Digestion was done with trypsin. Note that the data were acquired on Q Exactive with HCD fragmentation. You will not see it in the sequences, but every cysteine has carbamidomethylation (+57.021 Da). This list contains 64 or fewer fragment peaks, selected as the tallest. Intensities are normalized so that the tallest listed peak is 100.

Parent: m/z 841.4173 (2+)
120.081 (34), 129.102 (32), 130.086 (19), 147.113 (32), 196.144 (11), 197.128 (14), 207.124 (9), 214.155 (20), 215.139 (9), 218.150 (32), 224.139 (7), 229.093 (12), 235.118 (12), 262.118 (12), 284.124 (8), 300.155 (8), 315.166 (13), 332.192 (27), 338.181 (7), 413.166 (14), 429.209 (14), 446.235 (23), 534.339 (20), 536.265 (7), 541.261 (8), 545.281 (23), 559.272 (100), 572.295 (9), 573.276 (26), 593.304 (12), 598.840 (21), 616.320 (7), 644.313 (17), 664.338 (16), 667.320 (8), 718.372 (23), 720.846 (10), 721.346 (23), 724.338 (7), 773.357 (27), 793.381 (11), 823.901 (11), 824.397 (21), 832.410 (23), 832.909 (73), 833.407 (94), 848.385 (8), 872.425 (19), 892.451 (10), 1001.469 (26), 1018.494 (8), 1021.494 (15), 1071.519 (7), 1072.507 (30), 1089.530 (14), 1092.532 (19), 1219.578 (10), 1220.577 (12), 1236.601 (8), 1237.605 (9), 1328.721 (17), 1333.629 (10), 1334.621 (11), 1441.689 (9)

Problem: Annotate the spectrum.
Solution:
y1 +K 147.113
y2 +A 218.150
y3 +N 332.192
y4 +N 446.235
y5 +F 593.304
y6 +A 664.338
y7 +E 793.381
y8 +V 892.451
y9 +E 1021.494
y10 +A 1092.532
y14²⁺ 720.846
b10 1018.494
b11 +A 1089.530
b12 +F 1236.601
y1-H2O 129.102
y1-NH3 130.086
y3-NH3 315.166
y4-NH3 429.209
b2-H2O 224.139
b4-H2O 338.181
b6-H2O 572.295
b6-NH3 573.276
b7-NH3 644.313
b8-NH3 773.357
b9-NH3 872.425
b10-NH3 1001.469
b11-H2O 1071.519
b11-NH3 1072.507
b11-H2O²⁺ 536.265
b12-NH3 1219.578
b14-NH3²⁺ 724.338
a2 214.155
p-H2O²⁺ 832.410
p-NH3²⁺ 832.909
int. PH-CO 207.124
int. NN 229.093
int. PH 235.118
int. FN 262.118
int. AEV 300.155
immonium F 120.081
p-NH3²⁺+i 833.407
b12-NH3+i 1220.577
b12+i 1237.605

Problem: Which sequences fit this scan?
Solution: QLGGPHAEVEAFNNAK
Probability: 0.99

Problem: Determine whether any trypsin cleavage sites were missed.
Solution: There are none.

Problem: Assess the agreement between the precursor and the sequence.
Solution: Calc. m/z 841.4183, error -1.2 ppm.

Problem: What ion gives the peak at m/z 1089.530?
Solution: The peak at m/z 1089.530 is b11: the first 11 residues (QLGGPHAEVEA), charge 1+.

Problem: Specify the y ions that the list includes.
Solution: y1, y2, y3, y4, y5, y6, y7, y8, y9, y10 and y14.